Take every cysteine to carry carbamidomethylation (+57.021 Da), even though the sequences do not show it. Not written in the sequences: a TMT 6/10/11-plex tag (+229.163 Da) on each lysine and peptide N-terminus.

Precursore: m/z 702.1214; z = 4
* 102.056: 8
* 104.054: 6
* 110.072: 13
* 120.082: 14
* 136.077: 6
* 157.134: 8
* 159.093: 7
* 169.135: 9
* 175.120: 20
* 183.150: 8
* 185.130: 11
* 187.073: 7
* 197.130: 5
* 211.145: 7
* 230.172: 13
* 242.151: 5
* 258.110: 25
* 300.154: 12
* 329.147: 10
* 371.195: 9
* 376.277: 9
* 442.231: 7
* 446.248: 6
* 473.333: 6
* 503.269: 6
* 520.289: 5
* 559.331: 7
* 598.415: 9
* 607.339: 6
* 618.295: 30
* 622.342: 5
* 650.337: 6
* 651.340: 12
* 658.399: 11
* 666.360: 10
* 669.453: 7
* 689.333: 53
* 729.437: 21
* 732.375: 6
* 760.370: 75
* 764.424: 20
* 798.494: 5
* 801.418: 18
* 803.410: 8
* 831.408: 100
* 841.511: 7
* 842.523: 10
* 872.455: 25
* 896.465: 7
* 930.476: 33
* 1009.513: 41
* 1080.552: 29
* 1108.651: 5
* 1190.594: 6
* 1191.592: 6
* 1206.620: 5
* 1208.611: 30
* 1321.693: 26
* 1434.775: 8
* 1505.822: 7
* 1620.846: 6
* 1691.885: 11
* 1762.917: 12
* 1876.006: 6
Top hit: TDGDAAAVLAADALLQAHAGHWFVR (prob. 99%)
PTMs: only the fixed ones
Intensity explained: 75%
Backbone bonds with an ion: 20 of 24
Protein: 2,3-epoxybenzoyl-CoA dihydrolase (boxC, Q0KBS6)
Protein's organism: Cupriavidus necator
Observed mass: 2804.456 Da
Order not shown by the fragments: T1-D2, G20-H21, W22-V24
Annotation: y1 at 175.120 | y4 at 607.339 | y6 at 801.418 | y7 at 872.455 | y8 at 1009.513 | y9 at 1080.552 | y10 at 1208.611 | y11 at 1321.693 | y12 at 1434.775 | y13 at 1505.822 | y14 at 1620.846 | y15 at 1691.885 | y16 at 1762.917 | y17 at 1876.006 | b2 at 446.248 | b3 at 503.269 | b4 at 618.295 | b5 at 689.333 | b6 at 760.370 | b7 at 831.408 | b8 at 930.476 | y10-NH3 at 1191.592 | a6 at 732.375 | a7 at 803.410 | int LA-CO at 157.134 | int LA at 185.130 | int DA at 187.073 | int LQ at 242.151 | int DAA at 258.110 | int DAL at 300.154 | int DAAA at 329.147 | int LAAD at 371.195 | imm(H) at 110.072 | imm(F) at 120.082 | imm(W) at 159.093 | tag ion at 230.172

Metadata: The sample was sourced from Cupriavidus necator H16. Conditions of this sample: strain: H16; material: cells. The sample was digested using trypsin. Instrument = Q Exactive. Multiply charged fragments may be listed at their singly charged m/z, since the data were charge-deconvoluted.